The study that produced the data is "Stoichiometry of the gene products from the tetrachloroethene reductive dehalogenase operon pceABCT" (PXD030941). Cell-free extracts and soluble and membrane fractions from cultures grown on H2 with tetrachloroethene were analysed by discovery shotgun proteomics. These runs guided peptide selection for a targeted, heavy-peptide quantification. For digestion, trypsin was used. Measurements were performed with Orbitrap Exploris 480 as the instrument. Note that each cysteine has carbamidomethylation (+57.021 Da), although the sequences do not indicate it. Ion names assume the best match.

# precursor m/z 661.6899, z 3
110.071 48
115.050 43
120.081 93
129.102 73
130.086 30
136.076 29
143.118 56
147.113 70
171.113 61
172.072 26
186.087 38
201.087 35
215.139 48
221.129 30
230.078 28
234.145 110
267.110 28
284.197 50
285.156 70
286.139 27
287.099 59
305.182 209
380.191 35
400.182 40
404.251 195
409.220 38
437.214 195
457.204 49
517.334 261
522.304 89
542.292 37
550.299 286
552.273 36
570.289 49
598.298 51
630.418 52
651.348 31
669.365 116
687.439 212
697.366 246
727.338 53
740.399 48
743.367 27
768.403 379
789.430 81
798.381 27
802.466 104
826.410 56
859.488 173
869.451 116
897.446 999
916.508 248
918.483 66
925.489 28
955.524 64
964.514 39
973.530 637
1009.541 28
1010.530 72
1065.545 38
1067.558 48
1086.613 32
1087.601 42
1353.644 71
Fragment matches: 147.11 is y1 +K | 234.15 is y2 +S | 305.18 is y3 +A | 404.25 is y4 +V | 517.33 is y5 +L | 630.42 is y6 +L | 687.44 is y7 +G | 802.47 is y8 +D | 859.49 is y9 +G | 916.51 is y10 +G | 973.53 is y11 +G | 1086.61 is y12 +L | 171.11 is b2 +AV | 437.21 is b4 +EH | 550.30 is b5 +I | 697.37 is b6 +F | 768.40 is b7 +A | 897.45 is b8 +E | 1010.53 is b9 +L | 1067.56 is b10 +G | 1353.64 is b14 | 129.10 is y1-H2O | 130.09 is y1-NH3 | 955.52 is y11-H2O | 143.12 is a2 | 409.22 is a4 | 522.30 is a5 | 869.45 is a8 | 115.05 is int(GG) | 172.07 is int(GGG) | 201.09 is int(AE) | 230.08 is int(GGD) | 267.11 is int(EH) | 284.20 is int(GLL) | 285.16 is int(LGGG) | 286.14 is int(DGL) | 287.10 is int(GGGD) | 380.19 is int(EHI) | 110.07 is Imm-H | 120.08 is Imm-F
Proposed peptides:
* AVEHIFAELGGGDGLLVASK (confidence 0.99)
Calculated monoisotopic mass: 1982.0473 Da
Mass error: +0.3 ppm
Backbone bonds with an ion: 17 of 19
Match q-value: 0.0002
Observed mass: 1982.048 Da
Cleavage: one end was not made by the enzyme